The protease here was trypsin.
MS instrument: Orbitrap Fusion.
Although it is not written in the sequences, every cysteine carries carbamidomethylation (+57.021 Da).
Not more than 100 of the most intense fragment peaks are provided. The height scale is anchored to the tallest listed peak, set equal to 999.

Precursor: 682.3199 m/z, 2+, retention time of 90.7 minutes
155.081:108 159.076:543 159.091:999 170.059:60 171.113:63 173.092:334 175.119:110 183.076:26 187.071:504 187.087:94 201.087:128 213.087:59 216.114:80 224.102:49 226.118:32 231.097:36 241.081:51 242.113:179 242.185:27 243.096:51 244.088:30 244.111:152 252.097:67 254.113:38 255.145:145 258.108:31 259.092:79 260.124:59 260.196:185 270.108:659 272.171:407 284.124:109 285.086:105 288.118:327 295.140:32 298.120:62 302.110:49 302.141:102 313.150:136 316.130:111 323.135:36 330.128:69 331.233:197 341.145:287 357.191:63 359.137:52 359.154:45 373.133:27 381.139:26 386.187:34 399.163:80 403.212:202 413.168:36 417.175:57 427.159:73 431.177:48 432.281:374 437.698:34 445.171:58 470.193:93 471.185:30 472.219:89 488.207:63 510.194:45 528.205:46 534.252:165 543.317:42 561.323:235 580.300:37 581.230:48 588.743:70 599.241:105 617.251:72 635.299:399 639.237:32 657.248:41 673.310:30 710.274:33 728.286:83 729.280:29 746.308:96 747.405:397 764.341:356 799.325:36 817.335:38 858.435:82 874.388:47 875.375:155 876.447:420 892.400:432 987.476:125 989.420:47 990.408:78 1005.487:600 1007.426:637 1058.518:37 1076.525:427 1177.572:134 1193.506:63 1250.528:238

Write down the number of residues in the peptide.
Peptide length = 12 residues.

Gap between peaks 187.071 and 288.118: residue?
With a residue mass of 101.048, threonine (T) matches the gap of 101.047.

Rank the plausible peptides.
DATAEEWETALK (99%)

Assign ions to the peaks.
155.08: internal AT-H2O, 159.08: a2, 159.09: imm(W), 173.09: internal AT, 183.08: internal AE-H2O, 187.07: b2, 201.09: internal AE, 213.09: internal ET-H2O, 231.10: internal ET, 241.08: internal EE-H2O, 242.19: y2-H2O, 259.09: internal EE, 260.12: a3, 260.20: y2, 270.11: b3-H2O, 288.12: b3, 298.12: internal EW-H2O, 316.13: internal EW, 330.13: internal AEE, 331.23: y3, 341.15: b4-H2O, 359.15: b4, 399.16: internal WET-H2O, 417.18: internal WET, 427.16: internal EEW-H2O, 431.18: internal TAEE, 432.28: y4, 445.17: internal EEW, 543.32: y5-H2O, 561.32: y5, 673.31: precursor-H2O++, 747.41: y6, 858.44: y7-H2O, 876.45: y7, 987.48: y8-H2O, 1005.49: y8, 1058.52: y9-H2O, 1076.53: y9, 1177.57: y10
Probably co-isolated: LGWDQETMMPR (2+), giving 171.11: b2, 175.12: y1, 272.17: y2, 357.19: b3, 403.21: y3, 472.22: b4, 534.25: y4, 635.30: y5, 764.34: y6, 892.40: y7, 1007.43: y8, 1193.51: y9, 1250.53: y10